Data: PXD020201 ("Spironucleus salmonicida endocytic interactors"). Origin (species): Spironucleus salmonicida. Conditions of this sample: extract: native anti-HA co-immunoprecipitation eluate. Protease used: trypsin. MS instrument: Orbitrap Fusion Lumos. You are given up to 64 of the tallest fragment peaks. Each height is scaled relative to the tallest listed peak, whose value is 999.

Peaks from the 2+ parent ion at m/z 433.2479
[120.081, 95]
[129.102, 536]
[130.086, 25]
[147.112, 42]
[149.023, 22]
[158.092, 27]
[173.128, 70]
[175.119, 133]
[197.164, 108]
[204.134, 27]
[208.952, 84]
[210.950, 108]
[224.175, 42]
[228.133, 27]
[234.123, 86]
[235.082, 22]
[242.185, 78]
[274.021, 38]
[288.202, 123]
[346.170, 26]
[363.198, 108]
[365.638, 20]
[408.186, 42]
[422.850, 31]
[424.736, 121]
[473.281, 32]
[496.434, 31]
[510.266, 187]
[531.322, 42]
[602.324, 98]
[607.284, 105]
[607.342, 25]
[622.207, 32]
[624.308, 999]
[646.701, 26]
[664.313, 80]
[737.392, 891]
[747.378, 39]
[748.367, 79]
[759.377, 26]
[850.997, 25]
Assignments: 120.081 [imm(F)], 158.092 [y1-NH3], 175.119 [y1], 224.175 [b2-H2O], 228.133 [internal LN], 242.185 [b2], 346.170 [y3-NH3], 363.198 [y3], 424.736 [precursor-NH3²⁺], 510.266 [y4], 607.284 [y5-NH3], 624.308 [y5], 737.392 [y6]
Peptide: KLNFSTR (99%)
Molecular formula: C38H64N12O11; Theoretical neutral mass: 864.4818 Da; Precursor error: -0.6 ppm; Cleavages seen: 5 of 6; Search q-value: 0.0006; Order taken from the database: S5-T6